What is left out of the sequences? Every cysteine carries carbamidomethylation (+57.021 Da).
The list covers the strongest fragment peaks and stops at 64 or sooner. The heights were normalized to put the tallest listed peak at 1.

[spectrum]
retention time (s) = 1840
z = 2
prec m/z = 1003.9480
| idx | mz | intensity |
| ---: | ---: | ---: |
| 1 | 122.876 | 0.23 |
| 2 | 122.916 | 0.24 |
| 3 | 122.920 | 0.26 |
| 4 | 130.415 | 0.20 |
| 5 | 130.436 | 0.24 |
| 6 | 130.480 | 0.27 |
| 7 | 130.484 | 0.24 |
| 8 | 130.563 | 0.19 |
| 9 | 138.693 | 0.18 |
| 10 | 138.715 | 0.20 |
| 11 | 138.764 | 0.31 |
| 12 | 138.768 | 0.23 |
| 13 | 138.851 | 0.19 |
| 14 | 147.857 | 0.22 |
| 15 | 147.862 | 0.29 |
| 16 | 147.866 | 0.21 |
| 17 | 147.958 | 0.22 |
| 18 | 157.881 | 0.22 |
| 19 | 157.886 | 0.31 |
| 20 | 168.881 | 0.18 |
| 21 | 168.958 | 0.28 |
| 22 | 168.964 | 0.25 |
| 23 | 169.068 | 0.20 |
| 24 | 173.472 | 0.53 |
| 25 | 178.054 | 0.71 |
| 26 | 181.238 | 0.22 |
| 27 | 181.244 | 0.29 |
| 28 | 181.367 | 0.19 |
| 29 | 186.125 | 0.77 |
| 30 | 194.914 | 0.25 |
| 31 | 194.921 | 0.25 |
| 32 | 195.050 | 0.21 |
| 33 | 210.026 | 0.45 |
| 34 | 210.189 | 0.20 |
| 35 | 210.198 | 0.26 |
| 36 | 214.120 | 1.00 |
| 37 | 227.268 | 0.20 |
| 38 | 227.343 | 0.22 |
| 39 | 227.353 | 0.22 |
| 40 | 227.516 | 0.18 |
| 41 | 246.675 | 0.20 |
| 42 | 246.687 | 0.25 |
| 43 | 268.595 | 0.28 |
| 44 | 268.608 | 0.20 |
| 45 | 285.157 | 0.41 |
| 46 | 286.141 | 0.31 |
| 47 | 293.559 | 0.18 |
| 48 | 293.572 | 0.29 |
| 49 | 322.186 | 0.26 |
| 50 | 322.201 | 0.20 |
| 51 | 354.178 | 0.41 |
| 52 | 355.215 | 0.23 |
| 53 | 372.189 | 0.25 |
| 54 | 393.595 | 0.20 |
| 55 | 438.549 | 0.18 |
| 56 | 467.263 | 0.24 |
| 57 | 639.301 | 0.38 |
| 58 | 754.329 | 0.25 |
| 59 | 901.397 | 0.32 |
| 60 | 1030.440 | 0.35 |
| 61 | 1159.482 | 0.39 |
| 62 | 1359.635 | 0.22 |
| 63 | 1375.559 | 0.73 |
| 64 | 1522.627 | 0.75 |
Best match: NVASLFSEEEFDSEEFK
Reliability: secure, 99%
Also possible: none in contention
Mods: none
Share of listed intensity explained: 33%
Measured neutral mass: 2005.881 Da
Annotated peaks: a2 at 186.125; b2 at 214.120; b3 at 285.157; b4-H2O at 354.178; b4 at 372.189; b5-H2O at 467.263; y5 at 639.301; y6 at 754.329; y7 at 901.397; y8 at 1030.440; y9 at 1159.482; y11 at 1375.559; y12 at 1522.627

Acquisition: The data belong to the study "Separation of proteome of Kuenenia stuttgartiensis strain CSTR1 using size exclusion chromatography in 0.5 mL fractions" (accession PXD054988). The sample originates from Candidatus Kuenenia stuttgartensis. Experimental condition: run type: fraction series; strain: CSTR1; material: cell extract; extract: size exclusion fraction F4 (0.5 mL); fraction: F4. Protease: trypsin. Fragmentation: HCD; instrument: Orbitrap Fusion.